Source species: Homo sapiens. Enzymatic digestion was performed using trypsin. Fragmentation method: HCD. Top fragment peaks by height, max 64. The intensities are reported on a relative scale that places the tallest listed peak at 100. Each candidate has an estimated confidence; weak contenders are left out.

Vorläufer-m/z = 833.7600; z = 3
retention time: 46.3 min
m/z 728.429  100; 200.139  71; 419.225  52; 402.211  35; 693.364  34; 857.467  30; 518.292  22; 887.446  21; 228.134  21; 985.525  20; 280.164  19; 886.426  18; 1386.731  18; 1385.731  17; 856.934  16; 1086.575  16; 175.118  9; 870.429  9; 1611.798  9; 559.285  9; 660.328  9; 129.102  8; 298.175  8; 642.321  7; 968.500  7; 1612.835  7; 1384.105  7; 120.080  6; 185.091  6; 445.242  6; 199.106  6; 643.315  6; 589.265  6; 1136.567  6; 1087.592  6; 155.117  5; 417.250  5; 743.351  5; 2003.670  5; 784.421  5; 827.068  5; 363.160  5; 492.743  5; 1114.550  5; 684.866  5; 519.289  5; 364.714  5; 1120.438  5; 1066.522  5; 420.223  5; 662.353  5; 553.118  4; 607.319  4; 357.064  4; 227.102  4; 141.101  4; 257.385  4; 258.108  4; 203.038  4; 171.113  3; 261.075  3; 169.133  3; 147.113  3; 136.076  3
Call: NIPSIFN(deam)TPEPTTTQEPLVGSQK
Match confidence: 85%
Not ruled out: NIPSIFNTPEPTTTQEPLVGSQK isolated at M+1, 10%
Either deamidation, or the instrument picked a heavier isotope.
Modifications: deamidation on N7
Chemical formula: C110H175N27O39
Calculated mass: 2498.2540 Da
Bonds covered: 11 of 22
Stretches of unproven order: N1-I2, P3-N7, P9-E10, P11-T13, P17-L18, G20-Q22
Fragment ions (first sequence): 120.080: imm F | 129.102: y1-18 | 147.113: y1 | 171.113: TP-28 internal | 185.091: PS internal | 199.106: TP internal | 200.139: a2 | 227.102: PE internal | 228.134: b2 | 258.108: QE internal | 280.164: IPS-18 internal | 298.175: IPS internal | 364.714: y7^2 | 419.225: y4 | 445.242: PSIF internal | 518.292: y5 | 693.364: y13^2 | 728.429: y7 | 856.934: y16^2 | 857.467: y8 | 870.429: b8-18 | 968.500: y9-17 | 985.525: y9 | 1086.575: y10 | 1114.550: b10 | 1136.567: y21^2 | 1385.731: y13 | 1386.731: y13 13C | 1611.798: y15